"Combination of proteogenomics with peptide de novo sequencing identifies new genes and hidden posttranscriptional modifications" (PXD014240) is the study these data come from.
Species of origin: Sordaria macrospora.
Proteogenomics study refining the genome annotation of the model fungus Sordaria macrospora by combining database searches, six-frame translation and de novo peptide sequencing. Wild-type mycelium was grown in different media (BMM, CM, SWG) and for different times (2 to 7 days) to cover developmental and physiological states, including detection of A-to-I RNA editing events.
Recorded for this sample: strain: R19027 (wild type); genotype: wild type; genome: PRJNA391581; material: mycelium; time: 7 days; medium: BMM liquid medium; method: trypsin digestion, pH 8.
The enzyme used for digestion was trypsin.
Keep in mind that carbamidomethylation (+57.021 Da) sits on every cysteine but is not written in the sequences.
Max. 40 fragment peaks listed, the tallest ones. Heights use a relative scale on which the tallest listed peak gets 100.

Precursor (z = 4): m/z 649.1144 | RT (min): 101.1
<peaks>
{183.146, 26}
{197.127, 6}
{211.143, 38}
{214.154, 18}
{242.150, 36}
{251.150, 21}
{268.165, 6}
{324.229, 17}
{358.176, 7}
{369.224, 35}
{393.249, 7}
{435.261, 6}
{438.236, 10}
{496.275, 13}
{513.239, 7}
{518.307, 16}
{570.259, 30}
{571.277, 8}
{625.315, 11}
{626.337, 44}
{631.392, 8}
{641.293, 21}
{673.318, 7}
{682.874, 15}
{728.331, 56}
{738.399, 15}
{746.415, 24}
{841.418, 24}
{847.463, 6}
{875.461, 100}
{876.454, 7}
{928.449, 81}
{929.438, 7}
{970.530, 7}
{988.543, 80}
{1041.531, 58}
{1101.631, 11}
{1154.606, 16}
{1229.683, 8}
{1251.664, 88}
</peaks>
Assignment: IHPAVLDELLQLPLLSLSAGGGHDK
Match confidence: 0.99
Modifications: none; Calculated mass: 2592.4275 Da; Share of listed intensity explained: 88%; Neutral mass: 2592.428 Da; Order taken from the database: I1-H2, P3-V5, G21-K25
Ions assigned: {"211.143": "int(LP)", "214.154": "int(LQ-CO)", "242.150": "int(LQ)", "251.150": "b2+", "268.165": "int(PAV)", "324.229": "int(LPL)", "438.236": "b8++", "496.275": "int(PAVLD)", "513.239": "y5+", "518.307": "b5+", "570.259": "y6+", "625.315": "int(PAVLDE)", "626.337": "y13++", "631.392": "b6+", "641.293": "y7+", "682.874": "y14++", "728.331": "y8+", "738.399": "y15-NH3++", "746.415": "b7+", "841.418": "y9+", "847.463": "a8+", "875.461": "b8+", "928.449": "y10+", "970.530": "b9-H2O+", "988.543": "b9+", "1041.531": "y11+", "1101.631": "b10+", "1154.606": "y12+", "1229.683": "b11+", "1251.664": "y13+"}